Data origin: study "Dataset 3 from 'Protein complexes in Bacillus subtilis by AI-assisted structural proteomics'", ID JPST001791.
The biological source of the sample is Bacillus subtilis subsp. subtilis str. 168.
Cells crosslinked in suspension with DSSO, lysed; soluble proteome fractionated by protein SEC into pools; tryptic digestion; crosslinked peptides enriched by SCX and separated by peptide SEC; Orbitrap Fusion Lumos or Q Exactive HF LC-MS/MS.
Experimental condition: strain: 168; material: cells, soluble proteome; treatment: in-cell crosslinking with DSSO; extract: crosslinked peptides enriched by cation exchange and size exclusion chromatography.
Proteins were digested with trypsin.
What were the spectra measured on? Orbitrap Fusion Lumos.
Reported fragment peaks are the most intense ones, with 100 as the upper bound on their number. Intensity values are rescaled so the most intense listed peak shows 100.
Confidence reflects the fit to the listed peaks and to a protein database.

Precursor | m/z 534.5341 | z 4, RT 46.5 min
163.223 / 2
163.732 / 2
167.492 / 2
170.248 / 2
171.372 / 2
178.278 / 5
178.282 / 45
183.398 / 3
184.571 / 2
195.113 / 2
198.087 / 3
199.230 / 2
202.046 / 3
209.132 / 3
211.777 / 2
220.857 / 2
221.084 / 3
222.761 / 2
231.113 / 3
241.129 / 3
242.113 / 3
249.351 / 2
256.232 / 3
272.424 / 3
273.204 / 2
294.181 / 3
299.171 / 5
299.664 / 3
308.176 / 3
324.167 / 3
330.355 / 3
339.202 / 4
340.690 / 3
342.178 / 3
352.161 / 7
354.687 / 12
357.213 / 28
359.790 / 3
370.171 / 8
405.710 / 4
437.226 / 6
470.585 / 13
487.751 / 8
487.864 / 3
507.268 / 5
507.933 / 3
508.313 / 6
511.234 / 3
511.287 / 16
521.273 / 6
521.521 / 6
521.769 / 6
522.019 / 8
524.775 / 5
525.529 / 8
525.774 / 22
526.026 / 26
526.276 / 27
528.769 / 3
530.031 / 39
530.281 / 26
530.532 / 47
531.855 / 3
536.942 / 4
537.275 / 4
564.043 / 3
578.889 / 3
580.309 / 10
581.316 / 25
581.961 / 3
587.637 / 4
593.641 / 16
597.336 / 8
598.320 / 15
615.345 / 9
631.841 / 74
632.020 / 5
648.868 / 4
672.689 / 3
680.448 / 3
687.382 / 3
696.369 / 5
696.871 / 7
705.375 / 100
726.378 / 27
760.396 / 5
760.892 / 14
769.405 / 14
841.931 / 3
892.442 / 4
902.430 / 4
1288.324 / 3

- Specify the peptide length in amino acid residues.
  A total of 19 residues.

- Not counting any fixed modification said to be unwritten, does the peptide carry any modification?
  No modification to report.

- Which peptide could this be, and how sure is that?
  KVEPGSQFTIRPDGDITFK
Posterior probability: 99%

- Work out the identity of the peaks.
  242.113  internal PGS
294.181  y2
299.664  b6²⁺
339.202  b3-H2O
354.687  b7-H2O²⁺
357.213  b3
370.171  internal PGSQ
437.226  b8²⁺
470.585  y12³⁺
487.751  b9²⁺
508.313  y4
511.287  b5
524.775  y9²⁺
530.031  precursor-H2O⁴⁺
530.281  precursor-NH3⁴⁺
530.532  precursor-NH3⁴⁺ isotope
580.309  b6-H2O
581.316  y10²⁺
593.641  y16³⁺
598.320  b6
631.841  y11²⁺
696.369  y12-H2O²⁺
696.871  y12-H2O²⁺ isotope
705.375  y12²⁺
726.378  b7
760.396  y13-H2O²⁺
760.892  y13-NH3²⁺
769.405  y13²⁺
892.442  y8

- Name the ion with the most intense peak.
  The m/z 705.375 peak is y12²⁺, meaning the last 12 residues (FTIRPDGDITFK), charge 2+.

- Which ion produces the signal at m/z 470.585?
  For m/z 470.585, the assignment is y12³⁺: the last 12 residues (FTIRPDGDITFK), charge 3+.